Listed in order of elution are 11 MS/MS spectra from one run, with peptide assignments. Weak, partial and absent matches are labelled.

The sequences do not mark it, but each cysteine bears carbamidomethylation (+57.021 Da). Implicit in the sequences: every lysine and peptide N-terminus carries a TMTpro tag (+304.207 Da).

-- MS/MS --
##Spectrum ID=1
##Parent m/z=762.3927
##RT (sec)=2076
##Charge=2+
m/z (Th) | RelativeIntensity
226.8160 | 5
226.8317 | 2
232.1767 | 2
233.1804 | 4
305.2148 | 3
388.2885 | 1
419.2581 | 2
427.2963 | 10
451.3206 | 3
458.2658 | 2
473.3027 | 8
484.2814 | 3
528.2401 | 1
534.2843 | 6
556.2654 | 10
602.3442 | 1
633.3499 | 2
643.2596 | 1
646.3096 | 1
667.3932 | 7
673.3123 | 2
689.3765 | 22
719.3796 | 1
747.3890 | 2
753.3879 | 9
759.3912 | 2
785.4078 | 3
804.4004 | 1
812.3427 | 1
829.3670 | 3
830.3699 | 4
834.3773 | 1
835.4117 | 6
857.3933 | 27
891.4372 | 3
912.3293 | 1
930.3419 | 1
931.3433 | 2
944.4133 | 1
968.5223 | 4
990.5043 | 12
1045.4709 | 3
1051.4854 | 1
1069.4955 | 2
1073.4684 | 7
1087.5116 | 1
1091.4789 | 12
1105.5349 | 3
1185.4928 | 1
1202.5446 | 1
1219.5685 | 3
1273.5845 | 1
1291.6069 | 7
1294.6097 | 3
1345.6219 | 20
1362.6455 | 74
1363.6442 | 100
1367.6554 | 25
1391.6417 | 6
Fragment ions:
- y1 +K, 451.3206
- y3 +SE, 667.3932
- y4 +D(na), 804.4004
- y5 +S, 891.4372
- y6 +V, 990.5043
- y7 +D, 1105.5349
- b1 +N, 419.2581
- b2 +D, 534.2843
- b3 +V, 633.3499
- b5 +SD(na), 857.3933
- b7 +SE, 1073.4684
- y7-H2O, 1087.5116
- a7, 1045.4709
- precursor-H2O(2+), 753.3879
- whole tag, 305.2148
Suggested sequence: NDVSDSEK plus a sodium ion in place of a proton (+21.982 Da), site not determined (0.90)
Measured neutral mass: 1522.771 Da

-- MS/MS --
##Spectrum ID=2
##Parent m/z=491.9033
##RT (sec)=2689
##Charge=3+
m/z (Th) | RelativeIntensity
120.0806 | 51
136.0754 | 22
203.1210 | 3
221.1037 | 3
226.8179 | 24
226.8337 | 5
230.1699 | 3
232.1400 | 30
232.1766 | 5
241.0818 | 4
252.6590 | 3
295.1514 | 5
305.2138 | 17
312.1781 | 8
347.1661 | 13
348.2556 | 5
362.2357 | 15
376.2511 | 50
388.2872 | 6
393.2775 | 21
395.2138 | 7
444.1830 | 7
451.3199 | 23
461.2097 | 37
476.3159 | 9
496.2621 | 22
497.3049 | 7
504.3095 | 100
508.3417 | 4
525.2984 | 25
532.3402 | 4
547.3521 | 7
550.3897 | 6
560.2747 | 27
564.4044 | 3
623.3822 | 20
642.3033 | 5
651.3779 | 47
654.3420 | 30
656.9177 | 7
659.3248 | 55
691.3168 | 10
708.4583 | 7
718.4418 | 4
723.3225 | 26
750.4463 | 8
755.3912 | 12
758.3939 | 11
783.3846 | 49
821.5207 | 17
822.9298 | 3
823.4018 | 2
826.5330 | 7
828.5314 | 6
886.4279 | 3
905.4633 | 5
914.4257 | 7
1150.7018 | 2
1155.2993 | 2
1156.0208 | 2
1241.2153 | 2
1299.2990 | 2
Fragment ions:
- y2 +GR, 232.1400
- y3 +N(deam), 347.1661
- y4 +N, 461.2097
- y5 +V, 560.2747
- y6 +M, 691.3168
- b1 +G, 362.2357
- b2 +Y, 525.2984
- b3 +E, 654.3420
- b4 +E, 783.3846
- b5 +M, 914.4257
- y4-NH3, 444.1830
- a2, 497.3049
- a4, 755.3912
- a5, 886.4279
- imm. Y, 136.0754
- whole tag, 305.2138
Suggested sequence: GYEEMVNN(deam)GR (0.98)
Modifications: deamidation on N8
Formula: C55[13C]7H97N15[15N]2O22S
Error: -0.7 ppm
Share of listed intensity explained: 33%
Measured neutral mass: 1472.688 Da
Residues the ladder does not order: G9-R10

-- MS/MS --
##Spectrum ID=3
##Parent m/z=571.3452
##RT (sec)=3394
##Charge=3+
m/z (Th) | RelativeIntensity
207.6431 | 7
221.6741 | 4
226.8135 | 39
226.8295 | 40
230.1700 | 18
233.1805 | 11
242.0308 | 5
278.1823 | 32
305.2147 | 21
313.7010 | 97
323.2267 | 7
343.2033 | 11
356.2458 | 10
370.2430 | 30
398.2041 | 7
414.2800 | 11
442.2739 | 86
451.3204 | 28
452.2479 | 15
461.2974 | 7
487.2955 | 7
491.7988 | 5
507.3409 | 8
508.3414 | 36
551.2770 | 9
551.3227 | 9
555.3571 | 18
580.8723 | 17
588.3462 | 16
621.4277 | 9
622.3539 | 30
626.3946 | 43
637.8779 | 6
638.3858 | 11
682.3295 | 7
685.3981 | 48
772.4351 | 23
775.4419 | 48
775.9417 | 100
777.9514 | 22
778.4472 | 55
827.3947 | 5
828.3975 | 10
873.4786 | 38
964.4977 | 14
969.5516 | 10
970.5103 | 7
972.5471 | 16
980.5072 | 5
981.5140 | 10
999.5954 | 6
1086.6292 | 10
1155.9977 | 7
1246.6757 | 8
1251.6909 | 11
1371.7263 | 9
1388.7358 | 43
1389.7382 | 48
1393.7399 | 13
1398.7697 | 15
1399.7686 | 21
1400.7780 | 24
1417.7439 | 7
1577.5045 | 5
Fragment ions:
- y5, 487.2955
- y6 +T, 588.3462
- y7 +P, 685.3981
- y7(2+), 343.2033
- y8 +S, 772.4351
- y9 +T, 873.4786
- y10 +V, 972.5471
- b1 +H, 442.2739
- b2 +I, 555.3571
- b2(2+), 278.1823
- b3 +A, 626.3946
- b3(2+), 313.7010
- b4(2+) +I, 370.2430
- b6-H2O(2+), 461.2974
- a1, 414.2800
- int(PTGAA), 398.2041
- whole tag, 305.2147
Suggested sequence: HIAIVTSPTGAAIR as its M+1 isotope (0.99)
Modifications: only the fixed ones
Formula: C70[13C]7H132N20[15N]2O21
Share of listed intensity explained: 38%
From protein: Exodeoxyribonuclease 7 large subunit (xseA, Q6MR97)
Measured neutral mass: 1711.014 Da (M+1 peak)
Residues the ladder does not order: G10-R14

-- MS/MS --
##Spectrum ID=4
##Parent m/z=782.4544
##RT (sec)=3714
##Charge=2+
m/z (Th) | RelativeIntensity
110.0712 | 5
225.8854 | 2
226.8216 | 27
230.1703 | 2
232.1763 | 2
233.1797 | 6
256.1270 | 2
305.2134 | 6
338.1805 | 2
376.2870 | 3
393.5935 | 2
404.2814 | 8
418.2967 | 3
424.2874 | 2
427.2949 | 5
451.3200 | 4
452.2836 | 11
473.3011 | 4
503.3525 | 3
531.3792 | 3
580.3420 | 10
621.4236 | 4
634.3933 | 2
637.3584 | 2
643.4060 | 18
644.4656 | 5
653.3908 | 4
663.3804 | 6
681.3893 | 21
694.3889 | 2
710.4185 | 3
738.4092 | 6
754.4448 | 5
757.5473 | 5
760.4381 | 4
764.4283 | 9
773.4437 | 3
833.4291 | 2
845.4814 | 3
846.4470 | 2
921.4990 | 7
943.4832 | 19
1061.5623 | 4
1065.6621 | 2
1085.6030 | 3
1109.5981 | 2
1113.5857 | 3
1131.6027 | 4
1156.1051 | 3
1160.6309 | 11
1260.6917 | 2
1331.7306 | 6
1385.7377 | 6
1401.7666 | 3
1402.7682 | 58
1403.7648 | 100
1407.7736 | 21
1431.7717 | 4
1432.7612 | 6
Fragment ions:
- y1 +K, 451.3200
- y3 +AV, 621.4236
- y7, 1061.5623
- y8 +V, 1160.6309
- b1 +V, 404.2814
- b2 +V, 503.3525
- b3 +M, 634.3933
- b6 +TAD(na), 943.4832
- b8 +AV, 1113.5857
- a1, 376.2870
- a8, 1085.6030
- precursor-H2O(2+), 773.4437
- whole tag, 305.2134
Suggested sequence: VVMTADAVK, carrying a sodium ion in place of a proton (+21.982 Da) at an undetermined site (0.40)
Measured neutral mass: 1562.894 Da

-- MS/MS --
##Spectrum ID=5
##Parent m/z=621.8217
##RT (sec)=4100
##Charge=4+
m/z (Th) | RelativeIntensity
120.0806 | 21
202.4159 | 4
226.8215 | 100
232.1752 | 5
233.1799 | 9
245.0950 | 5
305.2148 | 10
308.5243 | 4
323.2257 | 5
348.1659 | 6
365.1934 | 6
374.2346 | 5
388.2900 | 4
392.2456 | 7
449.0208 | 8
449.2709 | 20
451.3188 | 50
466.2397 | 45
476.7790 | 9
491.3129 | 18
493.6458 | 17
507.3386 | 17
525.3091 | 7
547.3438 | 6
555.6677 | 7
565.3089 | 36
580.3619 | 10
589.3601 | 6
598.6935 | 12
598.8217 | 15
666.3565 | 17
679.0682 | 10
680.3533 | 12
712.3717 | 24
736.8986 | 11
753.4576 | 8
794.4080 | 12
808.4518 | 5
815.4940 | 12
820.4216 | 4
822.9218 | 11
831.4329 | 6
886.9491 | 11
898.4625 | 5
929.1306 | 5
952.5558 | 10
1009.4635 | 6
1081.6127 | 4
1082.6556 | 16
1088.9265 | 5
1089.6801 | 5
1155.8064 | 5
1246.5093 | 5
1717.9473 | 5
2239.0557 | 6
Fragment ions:
- y2 +W(kyn)R, 365.1934
- y3 +T, 466.2397
- y4 +V, 565.3089
- y5 +F, 712.3717
- b1 +S, 392.2456
- b2 +V, 491.3129
- b5 +PVQ, 815.4940
- b6 +H, 952.5558
- b6(2+), 476.7790
- b7(2+) +P, 525.3091
- b8(2+) +M(ox), 598.8217
- b9(2+) +Y, 680.3533
- b10(2+) +I, 736.8986
- b11(2+) +D, 794.4080
- b12(2+) +G, 822.9218
- b13(2+) +Q, 886.9491
- y2-NH3, 348.1659
- imm. F, 120.0806
- whole tag, 305.2148
Suggested sequence: SVPVQHPM(ox)YIDGQFVTW(kyn)R (0.85)
Modifications: oxidation on M8 and oxidation to kynurenine on W17
Formula: C107[13C]7H171N27[15N]2O31S
Error: -0.6 ppm
Share of listed intensity explained: 41%
Measured neutral mass: 2483.258 Da
Residues the ladder does not order: P3-Q5, W17-R18

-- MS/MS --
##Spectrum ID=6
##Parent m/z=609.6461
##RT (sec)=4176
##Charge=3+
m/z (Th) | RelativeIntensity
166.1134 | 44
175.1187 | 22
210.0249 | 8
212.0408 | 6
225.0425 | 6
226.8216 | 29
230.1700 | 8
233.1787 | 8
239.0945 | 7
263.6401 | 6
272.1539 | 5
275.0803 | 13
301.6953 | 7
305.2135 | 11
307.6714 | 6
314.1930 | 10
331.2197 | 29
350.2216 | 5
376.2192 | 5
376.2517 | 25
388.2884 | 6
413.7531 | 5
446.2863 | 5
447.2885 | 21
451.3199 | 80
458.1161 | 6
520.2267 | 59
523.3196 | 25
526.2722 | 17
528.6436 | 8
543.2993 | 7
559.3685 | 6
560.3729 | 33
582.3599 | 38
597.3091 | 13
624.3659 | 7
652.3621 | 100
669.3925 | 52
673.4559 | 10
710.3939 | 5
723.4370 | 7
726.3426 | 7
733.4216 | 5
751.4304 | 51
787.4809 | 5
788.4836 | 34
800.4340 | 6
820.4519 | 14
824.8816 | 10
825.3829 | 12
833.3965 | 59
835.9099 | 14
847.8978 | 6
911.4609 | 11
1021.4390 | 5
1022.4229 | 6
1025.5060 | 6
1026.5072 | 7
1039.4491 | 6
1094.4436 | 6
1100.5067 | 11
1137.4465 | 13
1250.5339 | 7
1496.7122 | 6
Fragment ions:
- y1 +K, 451.3199
- y2 +M, 582.3599
- y3 +S, 669.3925
- y4 +M, 800.4340
- b1 +A, 376.2517
- b2 +F, 523.3196
- b3 +E, 652.3621
- b4 +V, 751.4304
- b5 +C, 911.4609
- b6 +N, 1025.5060
- b4-H2O, 733.4216
- a3, 624.3659
- a4, 723.4370
- whole tag, 305.2135
- b6 13C, 1026.5072
Suggested sequence: AFEVCNMSMK as its M+2 isotope (0.80); AFEVCN(deam)MSMK as its M+1 isotope (0.05)
From protein: Glutamate dehydrogenase (Bd0717, Q6MPX2)
Measured neutral mass: 1825.916 Da (M+2 peak)

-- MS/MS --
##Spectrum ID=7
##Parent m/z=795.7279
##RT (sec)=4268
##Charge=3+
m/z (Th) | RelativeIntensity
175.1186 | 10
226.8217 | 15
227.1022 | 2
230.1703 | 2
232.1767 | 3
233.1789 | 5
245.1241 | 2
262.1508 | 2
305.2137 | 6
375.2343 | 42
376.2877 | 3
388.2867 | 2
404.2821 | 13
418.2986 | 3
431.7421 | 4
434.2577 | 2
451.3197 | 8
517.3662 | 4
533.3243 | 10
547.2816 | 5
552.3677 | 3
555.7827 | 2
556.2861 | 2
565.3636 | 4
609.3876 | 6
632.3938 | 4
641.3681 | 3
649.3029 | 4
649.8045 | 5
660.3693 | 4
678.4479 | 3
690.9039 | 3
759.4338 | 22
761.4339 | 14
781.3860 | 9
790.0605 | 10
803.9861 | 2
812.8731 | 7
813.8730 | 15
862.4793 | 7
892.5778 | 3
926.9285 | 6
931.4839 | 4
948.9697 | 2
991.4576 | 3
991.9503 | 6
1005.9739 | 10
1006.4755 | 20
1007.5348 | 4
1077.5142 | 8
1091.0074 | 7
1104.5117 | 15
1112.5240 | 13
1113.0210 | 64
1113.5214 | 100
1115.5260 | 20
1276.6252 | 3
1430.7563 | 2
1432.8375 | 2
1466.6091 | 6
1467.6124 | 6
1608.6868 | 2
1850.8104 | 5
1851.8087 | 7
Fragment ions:
- y1 +R, 175.1186
- y2 +S, 262.1508
- y3 +L, 375.2343
- y5 +GD, 547.2816
- y6 +I, 660.3693
- y7 +V, 759.4338
- y9 +GD, 931.4839
- y15(2+), 812.8731
- y17(2+) +VE, 926.9285
- y18(2+) +E, 991.4576
- b1 +V, 404.2821
- b2 +E, 533.3243
- b3 +V, 632.3938
- b4 +E, 761.4339
- b5 +T, 862.4793
- y2-NH3, 245.1241
- a1, 376.2877
- whole tag, 305.2137
Suggested sequence: VEVETPEENTGDVIGDLSR and a sodium ion in place of a proton (+21.982 Da), position not fixed by the fragments (0.90)
Measured neutral mass: 2384.162 Da

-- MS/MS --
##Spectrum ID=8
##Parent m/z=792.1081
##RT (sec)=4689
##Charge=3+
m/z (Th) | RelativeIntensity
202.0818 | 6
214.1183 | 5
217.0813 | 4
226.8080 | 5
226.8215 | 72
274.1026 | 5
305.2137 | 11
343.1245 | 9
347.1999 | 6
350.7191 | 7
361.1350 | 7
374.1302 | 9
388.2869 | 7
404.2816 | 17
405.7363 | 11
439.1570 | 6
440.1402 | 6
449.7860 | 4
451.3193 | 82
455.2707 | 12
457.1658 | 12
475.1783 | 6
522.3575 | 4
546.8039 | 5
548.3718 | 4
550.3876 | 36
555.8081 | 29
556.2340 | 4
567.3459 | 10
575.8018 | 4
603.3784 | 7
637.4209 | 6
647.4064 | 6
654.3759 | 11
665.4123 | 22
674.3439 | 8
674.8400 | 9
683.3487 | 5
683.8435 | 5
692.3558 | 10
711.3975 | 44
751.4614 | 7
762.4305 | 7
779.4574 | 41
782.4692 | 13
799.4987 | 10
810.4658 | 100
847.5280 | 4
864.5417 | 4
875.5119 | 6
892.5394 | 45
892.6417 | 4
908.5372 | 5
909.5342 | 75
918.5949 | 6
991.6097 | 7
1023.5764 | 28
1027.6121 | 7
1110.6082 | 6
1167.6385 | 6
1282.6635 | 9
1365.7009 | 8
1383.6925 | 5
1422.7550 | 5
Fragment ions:
- y1 +K, 451.3193
- y2 +V, 550.3876
- y3 +S(fo), 665.4123
- y4 +N, 779.4574
- y5 +L, 892.5394
- y6 +V, 991.6097
- b1 +V, 404.2816
- b2 +Y, 567.3459
- b3 +S, 654.3759
- b4 +G, 711.3975
- b5 +V, 810.4658
- b6 +V, 909.5342
- b7 +N, 1023.5764
- b8 +S, 1110.6082
- b9 +G, 1167.6385
- b10 +D, 1282.6635
- b11 +T, 1383.6925
- y3-H2O, 647.4064
- y4-NH3, 762.4305
- y5-NH3, 875.5119
- b11-H2O, 1365.7009
- a5, 782.4692
- int(NS), 202.0818
- int(VN), 214.1183
- int(DT), 217.0813
- int(GDT), 274.1026
- int(SGDT), 361.1350
- int(NSGD), 374.1302
- whole tag, 305.2137
Suggested sequence: VYSGVVNSGDTVLNS(fo)VK (0.90)
Modifications: formylation on S15
Formula: C92[13C]14H174N22[15N]4O34
Error: -0.5 ppm
Share of listed intensity explained: 67%
Measured neutral mass: 2373.302 Da
Residues the ladder does not order: none

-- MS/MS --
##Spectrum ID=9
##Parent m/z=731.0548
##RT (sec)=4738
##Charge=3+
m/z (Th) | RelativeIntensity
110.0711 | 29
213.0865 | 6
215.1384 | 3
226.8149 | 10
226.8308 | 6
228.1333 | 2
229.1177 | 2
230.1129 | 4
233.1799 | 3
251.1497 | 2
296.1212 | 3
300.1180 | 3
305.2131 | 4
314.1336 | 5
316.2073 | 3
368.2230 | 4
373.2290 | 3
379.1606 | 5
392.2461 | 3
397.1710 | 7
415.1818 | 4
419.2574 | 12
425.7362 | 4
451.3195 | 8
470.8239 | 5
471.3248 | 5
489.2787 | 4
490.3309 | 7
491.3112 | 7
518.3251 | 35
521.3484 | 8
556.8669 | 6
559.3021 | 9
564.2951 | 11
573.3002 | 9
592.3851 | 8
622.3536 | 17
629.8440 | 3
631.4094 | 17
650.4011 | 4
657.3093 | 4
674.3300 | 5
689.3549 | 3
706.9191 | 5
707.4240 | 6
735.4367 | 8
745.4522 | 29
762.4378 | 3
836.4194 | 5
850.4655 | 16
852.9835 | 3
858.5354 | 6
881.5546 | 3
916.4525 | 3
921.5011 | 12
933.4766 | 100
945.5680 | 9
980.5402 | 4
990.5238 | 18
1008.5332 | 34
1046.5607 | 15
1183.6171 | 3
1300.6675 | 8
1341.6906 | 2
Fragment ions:
- y4, 489.2787
- y6 +AQ(deam), 689.3549
- y7 +F, 836.4194
- y8 +P, 933.4766
- y9 +L, 1046.5607
- y10 +H, 1183.6171
- y12 +AS, 1341.6906
- b1 +S, 392.2461
- b2 +V, 491.3112
- b3 +M, 622.3536
- b4 +I, 735.4367
- b5 +D, 850.4655
- b6 +A, 921.5011
- b7 +S, 1008.5332
- b8(2+) +H, 573.3002
- b9(2+) +L, 629.8440
- y8-NH3, 916.4525
- b7-H2O, 990.5238
- b8-H2O(2+), 564.2951
- a7, 980.5402
- int(NI), 228.1333
- int(ID), 229.1177
- int(HL), 251.1497
- imm. H, 110.0711
- whole tag, 305.2131
Suggested sequence: SVMIDASHLPFAQ(deam)NISR (0.85)
Modifications: deamidation on Q13
Formula: C90[13C]7H156N24[15N]2O29S
Error: -0.1 ppm
Share of listed intensity explained: 54%
Measured neutral mass: 2190.143 Da
Residues the ladder does not order: A12-Q13, N14-R17

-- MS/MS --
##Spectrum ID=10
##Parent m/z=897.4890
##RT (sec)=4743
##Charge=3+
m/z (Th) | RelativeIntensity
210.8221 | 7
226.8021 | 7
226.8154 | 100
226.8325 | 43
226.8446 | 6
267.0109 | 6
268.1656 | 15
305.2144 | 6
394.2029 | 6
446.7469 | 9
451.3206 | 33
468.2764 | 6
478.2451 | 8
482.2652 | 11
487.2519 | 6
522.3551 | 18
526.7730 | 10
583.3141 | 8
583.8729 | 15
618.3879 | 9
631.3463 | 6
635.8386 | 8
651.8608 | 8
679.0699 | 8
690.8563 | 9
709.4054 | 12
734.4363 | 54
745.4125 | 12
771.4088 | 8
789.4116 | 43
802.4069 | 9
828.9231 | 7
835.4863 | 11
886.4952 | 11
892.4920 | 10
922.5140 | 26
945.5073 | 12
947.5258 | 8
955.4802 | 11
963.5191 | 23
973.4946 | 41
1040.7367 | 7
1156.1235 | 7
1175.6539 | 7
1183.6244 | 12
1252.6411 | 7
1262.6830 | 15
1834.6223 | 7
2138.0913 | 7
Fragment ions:
- y1 +K, 451.3206
- y2 +A, 522.3551
- y4 +PD, 734.4363
- y5 +T, 835.4863
- y6 +S, 922.5140
- b1 +Y, 468.2764
- b2 +Y, 631.3463
- b4 +GT, 789.4116
- b6 +PS, 973.4946
- b8 +PL, 1183.6244
- y9-H2O, 1175.6539
- y12-H2O(2+), 745.4125
- b4-H2O, 771.4088
- b6-H2O, 955.4802
- b9-H2O, 1252.6411
- whole tag, 305.2144
Suggested sequence: YYGTPSPLSQVASISTPDAK (0.99)
Modifications: only the fixed ones
Formula: C109[13C]14H194N24[15N]4O38
Error: -0.3 ppm
Share of listed intensity explained: 41%
From protein: Ribosome-recycling factor (frr, P61302)
Measured neutral mass: 2689.445 Da
Specificity: one end was not made by the enzyme
Residues the ladder does not order: G3-T4, P5-S6, P7-L8, S9-I14, P17-D18

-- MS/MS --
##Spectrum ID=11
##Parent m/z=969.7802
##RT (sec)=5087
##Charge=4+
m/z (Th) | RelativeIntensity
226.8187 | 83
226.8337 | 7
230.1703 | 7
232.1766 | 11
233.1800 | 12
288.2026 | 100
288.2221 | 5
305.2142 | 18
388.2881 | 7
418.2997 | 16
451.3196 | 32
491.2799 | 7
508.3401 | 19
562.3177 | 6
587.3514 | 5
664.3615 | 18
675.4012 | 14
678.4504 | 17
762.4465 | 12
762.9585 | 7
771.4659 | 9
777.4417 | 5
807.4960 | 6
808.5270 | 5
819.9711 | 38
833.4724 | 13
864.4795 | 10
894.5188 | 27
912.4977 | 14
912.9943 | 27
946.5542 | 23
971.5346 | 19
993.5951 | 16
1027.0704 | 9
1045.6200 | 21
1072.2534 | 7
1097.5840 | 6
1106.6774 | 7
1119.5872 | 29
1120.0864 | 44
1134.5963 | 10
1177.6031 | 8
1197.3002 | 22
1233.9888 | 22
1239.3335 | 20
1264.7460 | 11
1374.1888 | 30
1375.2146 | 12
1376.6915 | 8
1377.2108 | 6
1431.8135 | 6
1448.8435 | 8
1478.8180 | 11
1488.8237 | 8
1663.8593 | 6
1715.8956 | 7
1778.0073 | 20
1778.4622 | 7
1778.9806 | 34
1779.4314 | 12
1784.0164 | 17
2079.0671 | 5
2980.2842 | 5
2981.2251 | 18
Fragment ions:
- y2 +LR, 288.2026
- y5 +AID, 587.3514
- y13(2+), 912.4977
- y16(2+) +WID, 1119.5872
- b1 +L, 418.2997
- b3 +MD, 664.3615
- b4 +L, 777.4417
- b5 +S, 864.4795
- b8(2+) +INK, 762.4465
- b9(2+) +N(deam), 819.9711
- b10(2+) +W, 912.9943
- b12(2+) +ID, 1027.0704
- whole tag, 305.2142
- y16(2+) 13C, 1120.0864
Suggested sequence: LMDLSINKN(deam)WIDKEEYPQSAAIDLR (0.65); LMDLSIN(deam)KNWIDKEEYPQSAAIDLR (0.25)
Measured neutral mass: 3875.092 Da

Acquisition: The digest was prepared with trypsin. The data come from Orbitrap Fusion Lumos.